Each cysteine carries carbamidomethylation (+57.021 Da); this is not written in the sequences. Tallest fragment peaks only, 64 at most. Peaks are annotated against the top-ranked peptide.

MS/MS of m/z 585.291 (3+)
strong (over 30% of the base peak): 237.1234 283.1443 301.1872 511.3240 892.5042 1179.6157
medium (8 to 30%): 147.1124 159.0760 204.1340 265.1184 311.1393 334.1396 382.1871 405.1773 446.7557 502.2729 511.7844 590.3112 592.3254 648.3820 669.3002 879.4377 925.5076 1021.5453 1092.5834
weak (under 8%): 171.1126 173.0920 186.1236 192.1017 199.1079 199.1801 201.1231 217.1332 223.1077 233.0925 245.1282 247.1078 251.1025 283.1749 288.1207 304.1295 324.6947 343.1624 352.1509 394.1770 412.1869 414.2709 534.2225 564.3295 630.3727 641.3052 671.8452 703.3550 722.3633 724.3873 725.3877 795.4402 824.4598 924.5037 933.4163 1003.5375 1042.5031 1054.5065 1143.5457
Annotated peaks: y(1) +K 147.1124; y(2) +G 204.1340; y(3) +P 301.1872; y(4) +L 414.2709; y(5) +P 511.3240; y(6) +H 648.3820; y(6)++ 324.6947; y(8) +PF 892.5042; y(8)++ 446.7557; y(9) +E 1021.5453; y(10) +A 1092.5834; y(11) +S 1179.6157; y(11)++ 590.3112; y(12)++ +Y 671.8452; y(13)++ +T 722.3633; b(2) +FY 311.1393; b(3) +T 412.1869; y(2)-H2O 186.1236; y(3)-H2O 283.1749; y(9)-H2O 1003.5375; y(9)-H2O++ 502.2729; b(3)-H2O 394.1770; a(2) 283.1443; internal SA 159.0760; internal PF-CO 217.1332; internal YS-CO 223.1077; internal YS-H2O 233.0925; internal YT-CO 237.1234; internal PF 245.1282; internal YT-H2O 247.1078; internal YS 251.1025; internal YT 265.1184; internal SAE 288.1207; internal TYS-H2O 334.1396; internal TYS 352.1509; internal PFH 382.1871; internal PFHPL 592.3254
Best match: FYTYSAEPFHPLPGK [high, 99%]
Molecular formula: C86H116N18O22 | Monoisotopic mass: 1752.8512 Da | Matched intensity: 81% | Bond coverage: 12 of 14 | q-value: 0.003 | Neutral mass: 1752.851 Da | Cleavage: one end was not made by the enzyme | Residues whose order the peaks leave open: F1-Y2, P8-F9

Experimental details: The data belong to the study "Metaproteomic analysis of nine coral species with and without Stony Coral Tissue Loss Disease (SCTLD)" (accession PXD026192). Sample details: organism: Dichocoenia stokesii; material: coral nubbin (tissue with skeleton). The proteins underwent trypsin digestion. MS/MS acquired on Orbitrap Fusion Lumos.